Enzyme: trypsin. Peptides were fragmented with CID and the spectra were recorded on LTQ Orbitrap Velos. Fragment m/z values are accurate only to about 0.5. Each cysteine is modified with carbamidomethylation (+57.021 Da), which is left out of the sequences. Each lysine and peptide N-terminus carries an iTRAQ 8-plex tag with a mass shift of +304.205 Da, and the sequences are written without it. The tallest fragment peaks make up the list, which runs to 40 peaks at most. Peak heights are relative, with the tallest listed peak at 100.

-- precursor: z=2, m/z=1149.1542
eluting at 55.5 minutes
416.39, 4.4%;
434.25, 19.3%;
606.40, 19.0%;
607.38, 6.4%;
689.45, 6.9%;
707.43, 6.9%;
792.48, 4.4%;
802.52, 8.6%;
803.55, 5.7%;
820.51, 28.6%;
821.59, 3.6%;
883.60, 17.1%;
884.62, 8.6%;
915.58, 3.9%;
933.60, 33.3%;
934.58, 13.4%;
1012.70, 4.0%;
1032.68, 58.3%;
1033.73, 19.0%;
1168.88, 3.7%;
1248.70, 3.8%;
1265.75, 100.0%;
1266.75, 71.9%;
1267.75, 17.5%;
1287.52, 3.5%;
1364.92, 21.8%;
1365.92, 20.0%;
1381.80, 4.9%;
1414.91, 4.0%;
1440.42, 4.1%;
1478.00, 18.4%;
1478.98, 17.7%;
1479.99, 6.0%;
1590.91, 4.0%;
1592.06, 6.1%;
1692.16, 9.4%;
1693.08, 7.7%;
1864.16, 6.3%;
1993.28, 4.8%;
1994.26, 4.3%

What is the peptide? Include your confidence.
EGDTIIVPGVEGPIVTQIR (99%)

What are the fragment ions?
y3 416.39
b1 434.25
b3 606.40
b3 isotope 607.38
b4-18 689.45
b4 707.43
a5 792.48
b5-18 802.52
b5-18 isotope 803.55
b5 820.51
b5 isotope 821.59
y8 883.60
y8 isotope 884.62
b6-18 915.58
b6 933.60
b6 isotope 934.58
y9 1012.70
b7 1032.68
b7 isotope 1033.73
y12-17 1248.70
y12 1265.75
y12 isotope 1266.75
y13 1364.92
y13 isotope 1365.92
b11 1414.91
y14 1478.00
y14 isotope 1478.98
y15 1590.91
y16 1692.16
y16 isotope 1693.08
b17-17 1993.28
b17-17 isotope 1994.26

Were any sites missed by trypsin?
No site was missed.

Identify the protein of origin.
Eukaryotic translation initiation factor 5B (Eif5b, B2GUV7, Rattus norvegicus), residues 880 to 898; the same sequence is also encoded elsewhere (other genes: 2).

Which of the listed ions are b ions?
b1, b3, b4, b5, b6, b7 and b11.

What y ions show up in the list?
y3, y8, y9, y12, y13, y14, y15 and y16.